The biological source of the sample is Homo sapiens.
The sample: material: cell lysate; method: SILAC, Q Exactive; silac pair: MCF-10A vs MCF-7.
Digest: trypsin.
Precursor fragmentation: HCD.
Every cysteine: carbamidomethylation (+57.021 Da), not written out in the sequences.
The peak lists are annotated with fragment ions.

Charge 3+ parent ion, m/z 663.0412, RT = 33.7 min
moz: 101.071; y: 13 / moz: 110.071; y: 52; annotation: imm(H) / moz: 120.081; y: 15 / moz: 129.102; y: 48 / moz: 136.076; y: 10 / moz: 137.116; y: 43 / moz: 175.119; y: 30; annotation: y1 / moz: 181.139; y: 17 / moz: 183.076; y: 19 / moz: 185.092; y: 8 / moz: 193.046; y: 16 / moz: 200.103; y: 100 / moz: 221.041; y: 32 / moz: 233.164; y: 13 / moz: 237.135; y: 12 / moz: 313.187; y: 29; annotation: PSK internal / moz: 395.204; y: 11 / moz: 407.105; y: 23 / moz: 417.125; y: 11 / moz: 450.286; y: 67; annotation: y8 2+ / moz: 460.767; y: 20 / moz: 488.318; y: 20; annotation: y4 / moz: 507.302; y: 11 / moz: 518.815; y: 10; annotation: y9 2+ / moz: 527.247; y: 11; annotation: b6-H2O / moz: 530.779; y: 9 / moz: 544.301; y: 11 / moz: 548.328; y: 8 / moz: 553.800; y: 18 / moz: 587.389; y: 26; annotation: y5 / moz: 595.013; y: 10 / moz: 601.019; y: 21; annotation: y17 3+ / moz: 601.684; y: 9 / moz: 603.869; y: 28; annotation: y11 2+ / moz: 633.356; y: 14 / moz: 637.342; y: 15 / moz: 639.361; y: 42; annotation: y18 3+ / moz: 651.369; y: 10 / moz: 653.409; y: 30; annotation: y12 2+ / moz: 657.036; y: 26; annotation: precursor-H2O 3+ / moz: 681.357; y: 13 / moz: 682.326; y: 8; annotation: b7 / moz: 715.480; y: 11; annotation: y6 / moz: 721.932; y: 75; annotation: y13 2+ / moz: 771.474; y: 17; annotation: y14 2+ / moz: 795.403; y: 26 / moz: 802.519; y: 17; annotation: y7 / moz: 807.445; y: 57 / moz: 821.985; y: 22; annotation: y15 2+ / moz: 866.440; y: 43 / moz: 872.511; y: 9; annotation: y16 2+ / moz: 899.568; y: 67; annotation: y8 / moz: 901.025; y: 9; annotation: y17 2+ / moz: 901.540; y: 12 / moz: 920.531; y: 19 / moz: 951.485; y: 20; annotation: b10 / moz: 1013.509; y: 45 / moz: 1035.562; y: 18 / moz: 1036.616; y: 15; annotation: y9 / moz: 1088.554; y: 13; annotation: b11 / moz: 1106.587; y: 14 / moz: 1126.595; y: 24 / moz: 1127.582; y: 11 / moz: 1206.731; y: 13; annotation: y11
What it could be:
1. AN[+0.9840]GTTVHVGIHPSKVVITR - very strong, 99%
Mods: deamidation on N2 | Chemical formula: C87H147N27O26 | Precursor mass error: +0.4 ppm | Share of listed intensity explained: 46% | Bonds covered: 15 of 18 | Observed mass: 1986.102 Da | Order taken from the database: G9-I10, V16-T18